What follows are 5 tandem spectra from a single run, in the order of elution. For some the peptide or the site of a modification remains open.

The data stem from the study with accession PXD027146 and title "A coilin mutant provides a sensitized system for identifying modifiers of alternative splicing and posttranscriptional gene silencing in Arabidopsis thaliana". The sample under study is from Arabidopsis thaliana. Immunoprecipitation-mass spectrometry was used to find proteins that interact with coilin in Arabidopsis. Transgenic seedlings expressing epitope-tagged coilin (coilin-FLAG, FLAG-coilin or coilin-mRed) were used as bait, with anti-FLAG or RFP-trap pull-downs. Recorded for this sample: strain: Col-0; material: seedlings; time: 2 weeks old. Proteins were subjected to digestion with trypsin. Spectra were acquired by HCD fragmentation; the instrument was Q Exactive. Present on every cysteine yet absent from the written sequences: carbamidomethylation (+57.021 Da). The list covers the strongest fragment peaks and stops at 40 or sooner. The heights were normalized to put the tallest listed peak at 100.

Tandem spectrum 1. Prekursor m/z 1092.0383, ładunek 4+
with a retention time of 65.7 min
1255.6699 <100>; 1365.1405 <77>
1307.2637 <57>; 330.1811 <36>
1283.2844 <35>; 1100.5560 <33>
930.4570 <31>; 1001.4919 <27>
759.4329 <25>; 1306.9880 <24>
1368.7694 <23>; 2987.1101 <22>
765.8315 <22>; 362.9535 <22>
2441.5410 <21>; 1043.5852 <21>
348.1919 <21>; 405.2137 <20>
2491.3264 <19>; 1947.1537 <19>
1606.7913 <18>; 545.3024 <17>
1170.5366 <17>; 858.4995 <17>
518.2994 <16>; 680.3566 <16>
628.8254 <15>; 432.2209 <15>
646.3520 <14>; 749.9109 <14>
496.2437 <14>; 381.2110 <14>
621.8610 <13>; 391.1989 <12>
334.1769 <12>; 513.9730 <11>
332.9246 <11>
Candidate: LSFVAVDYEQEMETSKTSSSIEKNYELPDGQVITIGAER via the M+1 peak [probable, 85%]
Theoretical neutral mass: 4363.1053 Da; Order not shown by the fragments: L1-F3, V4-A5, V6-Q10, E11-E26, P28-D29, G30-Q31, G36-R39
Fragment matches: {"432.2209": "y4", "545.3024": "y5", "646.3520": "y6", "759.4329": "y7", "858.4995": "y8", "1043.5852": "y10", "1255.6699": "y12", "1368.7694": "y13", "1606.7913": "y29^2", "348.1919": "b3", "518.2994": "b5", "330.1811": "b3-H2O", "334.1769": "int SFV", "405.2137": "int SFVA"}

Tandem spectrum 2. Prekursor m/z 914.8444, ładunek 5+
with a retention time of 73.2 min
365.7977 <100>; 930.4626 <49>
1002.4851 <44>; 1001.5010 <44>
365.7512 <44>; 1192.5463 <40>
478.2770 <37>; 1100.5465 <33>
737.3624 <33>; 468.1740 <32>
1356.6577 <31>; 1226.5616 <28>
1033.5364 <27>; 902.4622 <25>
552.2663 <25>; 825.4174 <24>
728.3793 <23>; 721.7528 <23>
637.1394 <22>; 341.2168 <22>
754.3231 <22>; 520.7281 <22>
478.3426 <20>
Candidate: NIIHGSDGPETAKDEISLWFKPQELVSYTSNSEKWLYGDN via the M+2 peak [uncertain, 55%]
Fragment matches: {"468.1740": "y4", "341.2168": "b3", "478.2770": "b4", "737.3624": "b7", "1192.5463": "b12", "552.2663": "b11-H2O^2", "930.4626": "b18-H2O^2"}

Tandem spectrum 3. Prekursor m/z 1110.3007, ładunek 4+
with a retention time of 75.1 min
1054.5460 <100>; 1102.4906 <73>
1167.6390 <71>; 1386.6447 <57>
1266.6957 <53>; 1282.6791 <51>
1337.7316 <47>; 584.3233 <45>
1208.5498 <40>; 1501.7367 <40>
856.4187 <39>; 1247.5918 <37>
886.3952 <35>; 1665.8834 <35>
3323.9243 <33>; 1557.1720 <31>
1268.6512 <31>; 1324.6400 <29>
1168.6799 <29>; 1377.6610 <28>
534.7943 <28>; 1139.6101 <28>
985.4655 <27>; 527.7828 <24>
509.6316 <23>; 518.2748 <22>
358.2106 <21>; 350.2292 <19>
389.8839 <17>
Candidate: VVLQRDDVELVAVNDPFITTEYMTYMFKYDSVHGQWK via the M+1 peak [uncertain, 60%]
Fragment matches: {"518.2748": "y4", "1247.5918": "y10", "1386.6447": "y22^2", "1054.5460": "b9", "527.7828": "b9^2", "1167.6390": "b10", "584.3233": "b10^2", "1266.6957": "b11", "1337.7316": "b12", "1665.8834": "b15", "1102.4906": "y9-NH3", "1377.6610": "y11-NH3", "358.2106": "int PFI"}

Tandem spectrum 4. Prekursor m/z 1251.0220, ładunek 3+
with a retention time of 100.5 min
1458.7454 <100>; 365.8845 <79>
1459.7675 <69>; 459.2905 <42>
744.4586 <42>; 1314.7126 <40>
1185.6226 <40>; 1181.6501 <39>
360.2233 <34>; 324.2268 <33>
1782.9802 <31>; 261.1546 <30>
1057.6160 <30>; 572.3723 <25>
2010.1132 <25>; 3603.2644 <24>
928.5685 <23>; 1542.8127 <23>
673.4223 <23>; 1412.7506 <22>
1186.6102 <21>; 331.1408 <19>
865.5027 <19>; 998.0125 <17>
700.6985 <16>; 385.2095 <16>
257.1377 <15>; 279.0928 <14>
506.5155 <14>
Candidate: DLVGVLEDAIRGGYPILIIAEDIEQEALATLVVNK via the M+1 peak [probable, 90%]
Theoretical neutral mass: 3749.0503 Da; Order not shown by the fragments: D1-G4, V5-R11, G12-Y14, P15-E21, D22-I23, E24-Q25, A27-L28, N34-K35
Fragment matches: {"261.1546": "y2", "360.2233": "y3", "459.2905": "y4", "572.3723": "y5", "673.4223": "y6", "744.4586": "y7", "928.5685": "y9", "1057.6160": "y10", "1314.7126": "y12", "1542.8127": "y14", "385.2095": "b4", "1181.6501": "b11", "1458.7454": "b14", "324.2268": "int PIL"}

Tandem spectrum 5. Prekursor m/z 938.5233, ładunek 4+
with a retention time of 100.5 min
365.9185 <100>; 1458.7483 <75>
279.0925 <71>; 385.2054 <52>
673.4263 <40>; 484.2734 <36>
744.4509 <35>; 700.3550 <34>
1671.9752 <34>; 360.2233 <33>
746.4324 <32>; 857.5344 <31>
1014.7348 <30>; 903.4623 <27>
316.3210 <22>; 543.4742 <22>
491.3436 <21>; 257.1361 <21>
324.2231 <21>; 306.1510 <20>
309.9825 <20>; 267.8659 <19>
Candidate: DLVGVLEDAIRGGYPILIIAEDIEQEALATLVVNK via the M+1 peak [uncertain, 60%]
Fragment matches: {"360.2233": "y3", "673.4263": "y6", "744.4509": "y7", "857.5344": "y8", "385.2054": "b4", "484.2734": "b5", "1458.7483": "b14", "324.2231": "int PIL"}